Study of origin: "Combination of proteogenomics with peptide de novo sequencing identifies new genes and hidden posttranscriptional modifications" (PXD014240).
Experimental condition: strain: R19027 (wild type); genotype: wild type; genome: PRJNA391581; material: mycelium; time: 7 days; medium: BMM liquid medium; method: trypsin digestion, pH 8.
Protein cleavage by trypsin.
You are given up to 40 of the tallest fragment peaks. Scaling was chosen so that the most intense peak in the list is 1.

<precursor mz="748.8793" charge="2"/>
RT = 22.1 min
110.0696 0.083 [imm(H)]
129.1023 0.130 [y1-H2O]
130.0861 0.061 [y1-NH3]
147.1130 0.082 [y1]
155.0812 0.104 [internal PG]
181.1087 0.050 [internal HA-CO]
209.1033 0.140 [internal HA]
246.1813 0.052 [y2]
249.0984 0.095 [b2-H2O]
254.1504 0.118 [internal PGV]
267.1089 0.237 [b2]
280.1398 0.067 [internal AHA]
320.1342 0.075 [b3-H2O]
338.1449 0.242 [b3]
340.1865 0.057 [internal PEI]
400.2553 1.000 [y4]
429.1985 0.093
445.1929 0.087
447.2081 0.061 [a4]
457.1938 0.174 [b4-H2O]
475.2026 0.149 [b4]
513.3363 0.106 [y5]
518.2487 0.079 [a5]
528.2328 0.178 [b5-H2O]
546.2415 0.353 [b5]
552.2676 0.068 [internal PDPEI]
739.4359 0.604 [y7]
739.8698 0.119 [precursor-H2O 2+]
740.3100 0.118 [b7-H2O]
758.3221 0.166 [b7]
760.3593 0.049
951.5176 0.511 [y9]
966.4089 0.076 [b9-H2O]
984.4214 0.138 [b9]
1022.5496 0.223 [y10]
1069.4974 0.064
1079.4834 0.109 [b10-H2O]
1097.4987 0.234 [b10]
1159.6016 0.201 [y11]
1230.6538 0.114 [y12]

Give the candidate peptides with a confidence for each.
* EHAHAPDPEIPGVK (confidence 0.99)